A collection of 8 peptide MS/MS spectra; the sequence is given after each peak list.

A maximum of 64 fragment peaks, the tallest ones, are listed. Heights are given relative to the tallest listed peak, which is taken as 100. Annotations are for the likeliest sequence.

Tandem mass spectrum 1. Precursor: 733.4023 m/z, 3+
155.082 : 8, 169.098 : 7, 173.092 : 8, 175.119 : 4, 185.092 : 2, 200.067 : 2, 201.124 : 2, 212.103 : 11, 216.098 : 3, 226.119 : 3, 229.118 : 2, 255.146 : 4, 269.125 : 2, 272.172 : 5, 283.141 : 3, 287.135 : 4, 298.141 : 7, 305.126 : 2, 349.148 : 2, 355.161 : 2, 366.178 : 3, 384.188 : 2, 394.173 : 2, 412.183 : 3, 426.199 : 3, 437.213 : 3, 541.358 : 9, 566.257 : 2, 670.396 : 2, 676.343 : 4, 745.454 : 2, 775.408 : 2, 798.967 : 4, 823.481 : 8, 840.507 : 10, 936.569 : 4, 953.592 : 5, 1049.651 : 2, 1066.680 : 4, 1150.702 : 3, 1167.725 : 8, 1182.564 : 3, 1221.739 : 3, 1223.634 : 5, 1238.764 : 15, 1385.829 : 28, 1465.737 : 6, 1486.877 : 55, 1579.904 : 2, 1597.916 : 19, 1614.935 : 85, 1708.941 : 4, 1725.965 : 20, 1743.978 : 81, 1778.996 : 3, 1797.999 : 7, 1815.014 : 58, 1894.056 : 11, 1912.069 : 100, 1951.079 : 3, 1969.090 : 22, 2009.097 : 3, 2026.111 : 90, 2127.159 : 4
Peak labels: 175.119 is y1 +R, 272.172 is y2 +P, 541.358 is y4 +LR, 670.396 is y5 +E, 840.507 is y7 +GL, 953.592 is y8 +I, 1066.680 is y9 +L, 1167.725 is y10 +T, 1238.764 is y11 +A, 1385.829 is y12 +F, 1486.877 is y13 +T, 1614.935 is y14 +Q, 1743.978 is y15 +E, 1815.014 is y16 +A, 1912.069 is y17 +P, 1969.090 is y18 +G, 2026.111 is y19 +G, 2127.159 is y20 +T, 173.092 is b2 +AT, 287.135 is b4 +GG, 384.188 is b5 +P, 255.146 is y2-NH3, 823.481 is y7-NH3, 936.569 is y8-NH3, 1049.651 is y9-NH3, 1150.702 is y10-NH3, 1221.739 is y11-NH3, 1597.916 is y14-NH3, 798.967 is y14-H2O++, 1725.965 is y15-H2O, 1797.999 is y16-NH3, 1894.056 is y17-H2O, 1951.079 is y18-H2O, 2009.097 is y19-NH3, 155.082 is b2-H2O, 212.103 is b3-H2O, 269.125 is b4-H2O, 366.178 is b5-H2O, 437.213 is b6-H2O, 566.257 is b7-H2O, 169.098 is int. PA, 216.098 is int. TGG, 226.119 is int. GPA, 283.141 is int. GGPA, 298.141 is int. PAE, 355.161 is int. GPAE, 426.199 is int. PAEQ
Shortlist:
1. ATGGPAEQTFATLIGLELRPR (0.99)
Mods: none; Formula: C97H160N28O30; Intensity explained: 94%; Observed mass: 2197.185 Da

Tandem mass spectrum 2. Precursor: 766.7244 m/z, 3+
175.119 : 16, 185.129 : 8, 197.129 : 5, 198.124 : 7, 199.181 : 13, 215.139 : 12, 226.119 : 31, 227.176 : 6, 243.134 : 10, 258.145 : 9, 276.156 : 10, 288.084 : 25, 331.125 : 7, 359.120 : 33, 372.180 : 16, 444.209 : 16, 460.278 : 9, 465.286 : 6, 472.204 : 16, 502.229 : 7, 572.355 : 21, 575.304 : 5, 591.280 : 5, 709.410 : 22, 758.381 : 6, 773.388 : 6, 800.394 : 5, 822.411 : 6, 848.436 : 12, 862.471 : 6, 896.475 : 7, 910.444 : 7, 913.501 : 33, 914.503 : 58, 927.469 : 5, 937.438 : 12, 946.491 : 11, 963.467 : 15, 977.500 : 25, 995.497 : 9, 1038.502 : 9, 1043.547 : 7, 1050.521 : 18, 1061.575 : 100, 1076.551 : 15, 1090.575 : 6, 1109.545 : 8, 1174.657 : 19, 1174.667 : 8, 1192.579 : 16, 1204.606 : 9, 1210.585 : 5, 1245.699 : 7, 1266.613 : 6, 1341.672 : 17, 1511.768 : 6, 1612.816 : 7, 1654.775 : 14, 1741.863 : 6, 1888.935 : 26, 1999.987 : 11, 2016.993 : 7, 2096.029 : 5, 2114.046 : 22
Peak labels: 276.156 is y2 +EK, 460.278 is y4 +AI, 575.304 is y5 +D, 848.436 is y8 +TTA, 963.467 is y9 +D, 1076.551 is y10 +L, 1204.606 is y11 +Q, 1341.672 is y12 +H, 1511.768 is y14 +VA, 1612.816 is y15 +T, 1741.863 is y16 +E, 1888.935 is y17 +F, 2016.993 is y18 +Q, 2114.046 is y19 +P, 185.129 is b2 +AL, 258.145 is y2-H2O, 2096.029 is y19-H2O, 502.229 is int. PQFE
Shortlist:
1. ALPQFETVAHQLDTTADAIEK (0.99)
Mods: none; Formula: C101H160N26O35; Intensity explained: 22%; Observed mass: 2297.151 Da

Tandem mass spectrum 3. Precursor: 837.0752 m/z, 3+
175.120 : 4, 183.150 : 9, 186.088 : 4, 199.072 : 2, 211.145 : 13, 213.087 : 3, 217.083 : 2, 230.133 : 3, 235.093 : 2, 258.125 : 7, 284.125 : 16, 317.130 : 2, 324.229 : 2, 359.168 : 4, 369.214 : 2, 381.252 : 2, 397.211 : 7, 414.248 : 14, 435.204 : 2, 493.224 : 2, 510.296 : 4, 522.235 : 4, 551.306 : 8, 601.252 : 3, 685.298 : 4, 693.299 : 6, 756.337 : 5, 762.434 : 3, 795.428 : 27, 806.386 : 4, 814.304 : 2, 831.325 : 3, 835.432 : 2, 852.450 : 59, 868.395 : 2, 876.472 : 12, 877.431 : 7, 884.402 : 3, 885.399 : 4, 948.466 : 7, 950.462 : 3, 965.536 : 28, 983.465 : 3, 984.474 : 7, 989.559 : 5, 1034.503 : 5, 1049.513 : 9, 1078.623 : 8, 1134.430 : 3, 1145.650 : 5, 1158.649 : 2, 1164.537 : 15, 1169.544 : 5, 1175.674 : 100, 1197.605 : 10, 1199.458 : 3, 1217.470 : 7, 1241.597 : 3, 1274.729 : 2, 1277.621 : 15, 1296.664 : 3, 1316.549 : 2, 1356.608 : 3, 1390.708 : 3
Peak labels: 175.120 is y1 +R, 414.248 is y4 +PAA, 551.306 is y5 +H, 795.428 is y7 +PF, 852.450 is y8 +G, 965.536 is y9 +I, 1078.623 is y10 +L, 1175.674 is y11 +P, 258.125 is b2 +WA, 831.325 is b7, 1134.430 is b10 +STD, 1158.649 is y11-NH3, 814.304 is b7-NH3, 1217.470 is b11-H2O, 1316.549 is b12-H2O, 230.133 is a2, 183.150 is int. PL-CO, 199.072 is int. TD-H2O, 211.145 is int. PL, 217.083 is int. TD, 324.229 is int. PLI, 381.252 is int. PLIG
Shortlist:
1. WATQDNDSTDTVPLIGPFHPAAR (0.99)
Mods: none; Formula: C111H165N31O36; Intensity explained: 59%; Observed mass: 2508.204 Da

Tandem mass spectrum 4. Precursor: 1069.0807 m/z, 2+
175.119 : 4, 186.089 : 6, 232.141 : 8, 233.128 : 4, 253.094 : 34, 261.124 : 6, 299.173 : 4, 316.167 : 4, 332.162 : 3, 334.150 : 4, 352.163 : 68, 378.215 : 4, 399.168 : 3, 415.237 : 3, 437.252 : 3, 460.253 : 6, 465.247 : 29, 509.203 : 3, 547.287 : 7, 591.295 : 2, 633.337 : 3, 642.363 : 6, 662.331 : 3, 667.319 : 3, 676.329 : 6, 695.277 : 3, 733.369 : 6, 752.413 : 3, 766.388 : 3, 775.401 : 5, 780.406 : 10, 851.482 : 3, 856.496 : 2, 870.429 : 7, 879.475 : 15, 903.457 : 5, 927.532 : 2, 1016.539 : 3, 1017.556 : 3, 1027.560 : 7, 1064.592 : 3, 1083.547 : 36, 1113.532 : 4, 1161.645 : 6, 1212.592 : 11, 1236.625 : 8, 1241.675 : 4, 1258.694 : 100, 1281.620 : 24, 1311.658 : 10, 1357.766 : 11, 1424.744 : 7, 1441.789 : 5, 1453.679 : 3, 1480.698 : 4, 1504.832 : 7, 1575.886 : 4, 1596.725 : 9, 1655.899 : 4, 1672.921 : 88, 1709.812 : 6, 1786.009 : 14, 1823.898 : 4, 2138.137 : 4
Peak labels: 175.119 is y1 +R, 232.141 is y2 +G, 642.363 is y6, 856.496 is y8 +TL, 927.532 is y9 +A, 1064.592 is y10 +H, 1161.645 is y11 +P, 1258.694 is y12 +P, 1357.766 is y13 +V, 1504.832 is y14 +F, 1672.921 is y16 +PA, 1786.009 is y17 +L, 253.094 is b2 +DH, 352.163 is b3 +V, 465.247 is b4 +L, 633.337 is b6 +PA, 780.406 is b7 +F, 879.475 is b8 +V, 1241.675 is y12-NH3, 1655.899 is y16-NH3, 334.150 is b3-H2O, 437.252 is a4, 752.413 is a7, 851.482 is a8, 316.167 is int. PAF, 415.237 is int. PAFV
Shortlist:
1. DHVLPAFVPPHATLPVVDGR (0.99)
Mods: none; Formula: C99H153N27O26; Intensity explained: 65%; Observed mass: 2136.147 Da

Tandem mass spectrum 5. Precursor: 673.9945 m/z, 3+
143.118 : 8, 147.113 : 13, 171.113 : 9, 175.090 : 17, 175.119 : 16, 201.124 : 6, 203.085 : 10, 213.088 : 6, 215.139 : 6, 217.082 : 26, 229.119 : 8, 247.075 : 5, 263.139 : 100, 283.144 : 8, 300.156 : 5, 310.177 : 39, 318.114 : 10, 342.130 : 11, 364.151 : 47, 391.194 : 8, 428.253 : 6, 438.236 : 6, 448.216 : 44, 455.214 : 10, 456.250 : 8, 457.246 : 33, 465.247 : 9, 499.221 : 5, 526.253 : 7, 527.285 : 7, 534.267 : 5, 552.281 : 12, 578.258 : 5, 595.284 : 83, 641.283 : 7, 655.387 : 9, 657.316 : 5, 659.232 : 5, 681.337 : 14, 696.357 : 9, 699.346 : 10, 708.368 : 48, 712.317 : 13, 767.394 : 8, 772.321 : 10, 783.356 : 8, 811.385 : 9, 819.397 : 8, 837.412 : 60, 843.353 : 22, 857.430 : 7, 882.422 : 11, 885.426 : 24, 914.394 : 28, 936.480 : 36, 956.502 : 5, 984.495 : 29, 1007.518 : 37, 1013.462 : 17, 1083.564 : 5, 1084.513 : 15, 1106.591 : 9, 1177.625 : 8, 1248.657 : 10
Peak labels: 175.119 is y1 +R, 391.194 is y3 +SE, 448.216 is y4 +G, 595.284 is y5 +F, 708.368 is y6 +I, 837.412 is y7 +E, 936.480 is y8 +V, 1007.518 is y9 +A, 1106.591 is y10 +V, 1177.625 is y11 +A, 1248.657 is y12 +A, 203.085 is b2 +AM, 318.114 is b3 +D, 659.232 is b6 +PDE, 772.321 is b7 +L, 843.353 is b8 +A, 914.394 is b9 +A, 1013.462 is b10 +V, 578.258 is y5-NH3, 819.397 is y7-H2O, 175.090 is a2, 143.118 is int. AV-CO, 171.113 is int. AV, 201.124 is int. VE-CO, 213.088 is int. DP, 217.082 is int. SE, 229.119 is int. VE, 247.075 is int. MD, 300.156 is int. AVE, 342.130 is int. PDE, 455.214 is int. PDEL, 526.253 is int. PDELA
Shortlist:
1. AMDPDELAAVAVEIFGSER (0.99)
Mods: none; Formula: C87H138N22O31S; Intensity explained: 55%; Observed mass: 2018.962 Da

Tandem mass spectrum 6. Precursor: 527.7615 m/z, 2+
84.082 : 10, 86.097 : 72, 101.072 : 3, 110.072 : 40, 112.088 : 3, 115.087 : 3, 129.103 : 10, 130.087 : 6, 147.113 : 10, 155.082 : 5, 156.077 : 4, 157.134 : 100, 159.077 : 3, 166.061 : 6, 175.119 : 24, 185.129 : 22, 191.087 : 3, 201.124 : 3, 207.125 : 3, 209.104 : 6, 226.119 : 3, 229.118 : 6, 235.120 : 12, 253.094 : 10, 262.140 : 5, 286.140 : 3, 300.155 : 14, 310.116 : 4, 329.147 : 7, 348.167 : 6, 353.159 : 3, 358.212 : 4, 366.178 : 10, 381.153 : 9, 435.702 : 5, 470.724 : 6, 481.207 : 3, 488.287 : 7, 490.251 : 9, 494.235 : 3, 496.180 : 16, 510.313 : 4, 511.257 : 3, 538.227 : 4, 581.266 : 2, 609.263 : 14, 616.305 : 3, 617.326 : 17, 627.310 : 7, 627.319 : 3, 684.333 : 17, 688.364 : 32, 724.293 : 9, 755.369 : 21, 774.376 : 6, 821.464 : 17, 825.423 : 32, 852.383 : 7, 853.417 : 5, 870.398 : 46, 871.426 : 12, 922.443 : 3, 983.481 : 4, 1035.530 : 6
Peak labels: 147.113 is y1 +K, 262.140 is y2 +D, 490.251 is y4 +DL, 627.310 is y5 +H, 684.333 is y6 +G, 755.369 is y7 +A, 870.398 is y8 +D, 435.702 is y8++, 983.481 is y9 +I, 185.129 is b2 +AI, 300.155 is b3 +D, 129.103 is y1-H2O, 130.087 is y1-NH3, 852.383 is y8-H2O, 157.134 is a2, 201.124 is int. ID-CO, 229.118 is int. ID, 253.094 is int. HD, 310.116 is int. GHD, 366.178 is int. HDL, 381.153 is int. DAGH, 481.207 is int. HDLD, 84.082 is imm. K-NH3, 86.097 is imm. L/I, 110.072 is imm. H
Shortlist:
1. AIDAGHDLDK (0.99)
Mods: none; Formula: C44H71N13O17; Intensity explained: 60%; Observed mass: 1053.508 Da

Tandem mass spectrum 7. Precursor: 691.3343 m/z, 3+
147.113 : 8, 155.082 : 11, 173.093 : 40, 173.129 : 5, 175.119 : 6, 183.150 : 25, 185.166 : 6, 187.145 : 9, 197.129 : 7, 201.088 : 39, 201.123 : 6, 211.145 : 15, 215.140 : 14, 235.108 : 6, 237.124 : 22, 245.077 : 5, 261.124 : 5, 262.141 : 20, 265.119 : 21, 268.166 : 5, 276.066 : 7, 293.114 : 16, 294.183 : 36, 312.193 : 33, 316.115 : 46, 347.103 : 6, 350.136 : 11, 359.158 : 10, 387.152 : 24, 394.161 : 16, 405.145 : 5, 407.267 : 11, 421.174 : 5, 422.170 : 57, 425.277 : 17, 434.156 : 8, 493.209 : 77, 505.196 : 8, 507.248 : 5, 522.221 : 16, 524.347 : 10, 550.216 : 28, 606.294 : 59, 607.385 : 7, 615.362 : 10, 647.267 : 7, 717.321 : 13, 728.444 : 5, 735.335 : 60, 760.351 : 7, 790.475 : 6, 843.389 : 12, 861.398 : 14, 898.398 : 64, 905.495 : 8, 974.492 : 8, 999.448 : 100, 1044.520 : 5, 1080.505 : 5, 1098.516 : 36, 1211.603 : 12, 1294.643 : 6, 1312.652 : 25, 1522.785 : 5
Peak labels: 147.113 is y1 +K, 262.141 is y2 +D, 422.170 is y3 +C[+57.0215], 493.209 is y4 +A, 606.294 is y5 +I, 735.335 is y6 +E, 898.398 is y7 +Y, 999.448 is y8 +T, 1098.516 is y9 +V, 1211.603 is y10 +L, 1312.652 is y11 +T, 1522.785 is y13 +PI, 201.088 is b2 +AE, 316.115 is b3 +D, 387.152 is b4 +A, 550.216 is b5 +Y, 647.267 is b6 +P, 760.351 is b7 +I, 861.398 is b8 +T, 974.492 is b9 +L, 405.145 is y3-NH3, 717.321 is y6-H2O, 1080.505 is y9-H2O, 1294.643 is y11-H2O, 843.389 is b8-H2O, 173.093 is a2, 359.158 is a4, 522.221 is a5, 173.129 is int. VT-CO, 183.150 is int. PI-CO, 187.145 is int. IT-CO, 197.129 is int. IT-H2O, 201.123 is int. VT, 211.145 is int. PI, 215.140 is int. IT, 235.108 is int. AY, 237.124 is int. TY-CO, 245.077 is int. ED, 261.124 is int. YP, 265.119 is int. TY, 276.066 is int. C[+57.0215]D, 293.114 is int. YE, 294.183 is int. PIT-H2O, 312.193 is int. PIT, 347.103 is int. AC[+57.0215]D, 350.136 is int. DAY, 394.161 is int. TYE, 425.277 is int. PITL, 507.248 is int. TYEI, 524.347 is int. PITLV
Shortlist:
1. AEDAYPITLVTYEIAC[+57.0215]DK (0.99)
Mods: carbamidomethylation on C16; Formula: C92H142N20O32S; Intensity explained: 92%; Observed mass: 2070.981 Da

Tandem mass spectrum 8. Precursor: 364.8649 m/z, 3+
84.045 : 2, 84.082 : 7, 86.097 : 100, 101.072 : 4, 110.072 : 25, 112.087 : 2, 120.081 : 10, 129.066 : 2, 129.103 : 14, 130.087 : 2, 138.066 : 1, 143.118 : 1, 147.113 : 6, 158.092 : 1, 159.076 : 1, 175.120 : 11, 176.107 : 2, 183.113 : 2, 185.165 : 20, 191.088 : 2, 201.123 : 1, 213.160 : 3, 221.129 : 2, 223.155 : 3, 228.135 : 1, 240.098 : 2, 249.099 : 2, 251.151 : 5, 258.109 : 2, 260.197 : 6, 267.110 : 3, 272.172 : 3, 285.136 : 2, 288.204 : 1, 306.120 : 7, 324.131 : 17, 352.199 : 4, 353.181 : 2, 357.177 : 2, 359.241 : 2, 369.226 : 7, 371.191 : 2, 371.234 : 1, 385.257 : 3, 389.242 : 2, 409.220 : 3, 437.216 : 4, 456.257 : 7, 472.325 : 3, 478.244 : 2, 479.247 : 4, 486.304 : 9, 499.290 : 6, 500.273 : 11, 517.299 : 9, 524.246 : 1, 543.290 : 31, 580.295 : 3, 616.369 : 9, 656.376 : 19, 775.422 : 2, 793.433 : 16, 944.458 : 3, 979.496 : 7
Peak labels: 175.120 is y1 +R, 272.172 is y2 +P, 369.226 is y3 +P, 456.257 is y4 +S, 543.290 is y5 +S, 656.376 is y6 +L, 793.433 is y7 +H, 979.496 is y9 +GE, 437.216 is b4, 158.092 is y1-NH3, 352.199 is y3-NH3, 775.422 is y7-H2O, 143.118 is a2, 409.220 is a4, 183.113 is int. LS-H2O, 201.123 is int. LS, 223.155 is int. HL-CO, 249.099 is int. EH-H2O, 251.151 is int. HL, 267.110 is int. EH, 306.120 is int. GEH-H2O, 324.131 is int. GEH, 84.045 is imm. E-H2O, 86.097 is imm. L/I, 110.072 is imm. H, 112.087 is imm. R-NH3
Shortlist:
1. IGEHLSSPPR (0.99)
Mods: none; Formula: C47H77N15O15; Intensity explained: 64%; Observed mass: 1091.573 Da

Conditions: Sample source (organism): Streptomyces rimosus subsp. rimosus. The digesting enzyme was trypsin. Measured on Q Exactive HF. Peaks come from MaxQuant's processed lists, in which most multiply charged fragments are given as 1+.